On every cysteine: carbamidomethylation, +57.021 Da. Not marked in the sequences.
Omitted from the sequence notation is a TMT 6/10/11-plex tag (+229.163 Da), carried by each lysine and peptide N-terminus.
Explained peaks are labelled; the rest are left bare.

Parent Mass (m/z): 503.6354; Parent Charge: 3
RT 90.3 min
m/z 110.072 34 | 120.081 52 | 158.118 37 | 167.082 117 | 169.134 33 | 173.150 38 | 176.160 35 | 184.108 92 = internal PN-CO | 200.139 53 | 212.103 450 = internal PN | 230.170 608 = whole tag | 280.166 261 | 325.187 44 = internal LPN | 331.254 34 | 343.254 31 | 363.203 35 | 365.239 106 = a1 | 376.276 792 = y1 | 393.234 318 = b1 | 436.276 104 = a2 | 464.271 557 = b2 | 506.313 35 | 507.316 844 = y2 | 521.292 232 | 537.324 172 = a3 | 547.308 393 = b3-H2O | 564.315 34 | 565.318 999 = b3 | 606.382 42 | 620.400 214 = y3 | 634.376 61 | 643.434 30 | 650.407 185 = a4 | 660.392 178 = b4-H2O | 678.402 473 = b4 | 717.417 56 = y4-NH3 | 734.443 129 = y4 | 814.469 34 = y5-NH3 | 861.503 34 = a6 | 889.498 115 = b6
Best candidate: YATLPNIMK
Confidence in the match: confident
Alternatives: none
Calculated mass: 1507.8838 Da | Cleavages seen: 8 of 8 | Measured neutral mass: 1507.884 Da

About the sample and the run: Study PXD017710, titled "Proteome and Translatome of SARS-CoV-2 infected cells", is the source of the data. Species of origin: Homo sapiens. Sample details: run type: fraction series; material: cells; fraction: 7. The digest was prepared with trypsin. Fragmentation by HCD; spectra measured on Q Exactive HF.